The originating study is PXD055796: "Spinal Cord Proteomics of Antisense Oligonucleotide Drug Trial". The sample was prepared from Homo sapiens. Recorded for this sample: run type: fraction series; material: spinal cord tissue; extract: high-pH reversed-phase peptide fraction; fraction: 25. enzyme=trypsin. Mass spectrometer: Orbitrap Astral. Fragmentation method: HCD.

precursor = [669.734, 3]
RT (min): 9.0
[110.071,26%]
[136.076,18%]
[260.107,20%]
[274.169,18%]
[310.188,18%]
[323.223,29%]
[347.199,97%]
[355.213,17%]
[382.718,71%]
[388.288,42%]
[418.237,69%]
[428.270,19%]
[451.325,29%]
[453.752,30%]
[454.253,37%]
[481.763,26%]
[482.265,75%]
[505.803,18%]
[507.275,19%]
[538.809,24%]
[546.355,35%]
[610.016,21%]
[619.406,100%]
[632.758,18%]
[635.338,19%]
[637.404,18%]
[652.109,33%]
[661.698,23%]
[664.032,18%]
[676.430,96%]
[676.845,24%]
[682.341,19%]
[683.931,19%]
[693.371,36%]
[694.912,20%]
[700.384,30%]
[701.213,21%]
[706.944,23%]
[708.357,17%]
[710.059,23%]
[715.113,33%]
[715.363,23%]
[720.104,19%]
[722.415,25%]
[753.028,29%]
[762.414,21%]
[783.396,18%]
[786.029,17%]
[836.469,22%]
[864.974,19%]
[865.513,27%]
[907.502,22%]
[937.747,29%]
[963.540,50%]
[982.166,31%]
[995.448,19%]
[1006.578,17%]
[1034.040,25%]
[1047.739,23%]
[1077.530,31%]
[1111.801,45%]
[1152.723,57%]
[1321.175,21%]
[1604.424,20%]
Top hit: [TMTpro]-AAVM[Oxidation]AAAGIAAIGPAK[TMTpro]
Est. probability: 75%
Fragment ions: y_1 = 451.325, y_3 = 619.406, y_4 = 676.430, b_3 = 546.355, b_8 = 963.540